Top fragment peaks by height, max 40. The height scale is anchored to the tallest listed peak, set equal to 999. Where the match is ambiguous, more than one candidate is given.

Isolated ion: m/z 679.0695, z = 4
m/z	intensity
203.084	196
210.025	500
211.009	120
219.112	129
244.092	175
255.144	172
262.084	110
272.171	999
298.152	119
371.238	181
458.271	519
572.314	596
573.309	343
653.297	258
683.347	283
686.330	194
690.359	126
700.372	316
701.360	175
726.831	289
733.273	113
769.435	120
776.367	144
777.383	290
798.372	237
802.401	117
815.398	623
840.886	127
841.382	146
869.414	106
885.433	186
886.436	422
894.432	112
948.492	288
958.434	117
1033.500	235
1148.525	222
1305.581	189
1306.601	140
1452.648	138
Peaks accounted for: y2 +PR (272.171), y3 +V (371.238), y4 +S (458.271), y5 +N (572.314), y6 +Q (700.372), y7 +D (815.398), y8 +A (886.436), y9 +F (1033.500), b2 +MA (203.084), b7 (733.273), b12 (1305.581), b12 2+ (653.297), b13 +F (1452.648), b13 2+ (726.831), b14 2+ +V (776.367), b15 2+ +E (840.886), y2-NH3 (255.144), y6-NH3 (683.347), y7-NH3 (798.372), y8-NH3 (869.414), int(FA) (219.112), int(DQ) (244.092), int(PTRFA) (573.309), b15 2+ M+1 (841.382)
Interpretation: MAGDETQPTRFAFVEFADQNSVPR 0.99
Calculated monoisotopic mass: 2712.2602 Da; Precursor mass error: -4.2 ppm; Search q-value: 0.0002; Stretches of unproven order: M1-A2, G3-Q7, P8-A12, P23-R24

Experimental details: The study covers Homo sapiens and Mus musculus. The digest was prepared with trypsin. MS used: Q Exactive.